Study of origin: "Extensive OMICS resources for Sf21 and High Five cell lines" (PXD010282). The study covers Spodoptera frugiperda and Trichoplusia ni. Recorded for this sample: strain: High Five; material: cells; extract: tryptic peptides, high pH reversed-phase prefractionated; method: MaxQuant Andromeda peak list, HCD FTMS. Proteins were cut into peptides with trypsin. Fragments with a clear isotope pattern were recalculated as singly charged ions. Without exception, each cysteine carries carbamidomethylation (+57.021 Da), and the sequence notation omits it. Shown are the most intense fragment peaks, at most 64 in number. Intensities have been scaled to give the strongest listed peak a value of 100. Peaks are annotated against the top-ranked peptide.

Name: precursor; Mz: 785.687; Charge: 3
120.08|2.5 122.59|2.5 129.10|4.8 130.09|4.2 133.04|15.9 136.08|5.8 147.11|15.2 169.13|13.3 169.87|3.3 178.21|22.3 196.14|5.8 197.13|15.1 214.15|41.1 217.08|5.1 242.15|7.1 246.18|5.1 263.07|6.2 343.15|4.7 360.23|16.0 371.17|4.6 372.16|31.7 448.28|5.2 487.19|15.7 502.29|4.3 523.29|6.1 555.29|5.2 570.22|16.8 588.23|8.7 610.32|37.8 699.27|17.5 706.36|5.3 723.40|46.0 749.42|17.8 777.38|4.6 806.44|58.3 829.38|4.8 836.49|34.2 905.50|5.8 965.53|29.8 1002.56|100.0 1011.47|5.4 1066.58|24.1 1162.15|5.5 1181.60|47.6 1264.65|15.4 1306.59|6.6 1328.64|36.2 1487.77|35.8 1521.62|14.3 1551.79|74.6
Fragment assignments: 120.08 immonium F, 129.10 y1-H2O, 130.09 y1-NH3, 133.04 a1, 147.11 y1, 343.15 b3-H2O, 448.28 y4, 555.29 PVGPGF internal, 610.32 y12^2, 749.42 y7, 806.44 y8, 905.50 y9, 1002.56 y10
Interpretation: CTVAETESEEGCPVGPGFTLSK
Match probability: 0.90
Runners-up: none found
Calculated monoisotopic mass: 2354.0406 Da; Matched intensity: 30%; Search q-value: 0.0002; Measured neutral mass: 2354.039 Da